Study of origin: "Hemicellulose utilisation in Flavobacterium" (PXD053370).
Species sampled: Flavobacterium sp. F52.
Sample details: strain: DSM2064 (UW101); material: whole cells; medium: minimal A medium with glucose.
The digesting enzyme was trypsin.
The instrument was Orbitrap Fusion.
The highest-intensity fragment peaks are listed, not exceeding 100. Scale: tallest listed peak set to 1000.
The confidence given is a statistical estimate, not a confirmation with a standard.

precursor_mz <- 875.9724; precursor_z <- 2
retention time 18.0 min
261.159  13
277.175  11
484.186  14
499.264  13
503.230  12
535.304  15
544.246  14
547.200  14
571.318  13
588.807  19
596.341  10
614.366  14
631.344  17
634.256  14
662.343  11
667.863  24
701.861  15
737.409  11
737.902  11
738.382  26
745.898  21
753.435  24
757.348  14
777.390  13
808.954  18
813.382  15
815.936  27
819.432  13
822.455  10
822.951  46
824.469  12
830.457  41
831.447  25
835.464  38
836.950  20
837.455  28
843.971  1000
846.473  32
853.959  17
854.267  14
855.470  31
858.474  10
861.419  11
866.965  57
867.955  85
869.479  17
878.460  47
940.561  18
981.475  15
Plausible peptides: {"IM(ox)VNAHEAVRPTGIAR": 0.90}
PTMs: oxidation on M2
Chemical formula: C74H127N25O22S
Calculated monoisotopic mass: 1749.9308 Da
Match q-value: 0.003
Observed mass: 1749.930 Da
Stretches of unproven order: V3-H6, A8-V9, P11-R16
Interpreted peaks: 535.304: y(10)(2+), 596.341: y(6)-H2O, 614.366: y(6), 737.409: y(14)-NH3(2+), 745.898: y(14)(2+), 753.435: y(7)-NH3, 819.432: y(15)(2+), 843.971: p-CH4SO(2+), 866.965: p-H2O(2+), 940.561: y(9), 981.475: b(9)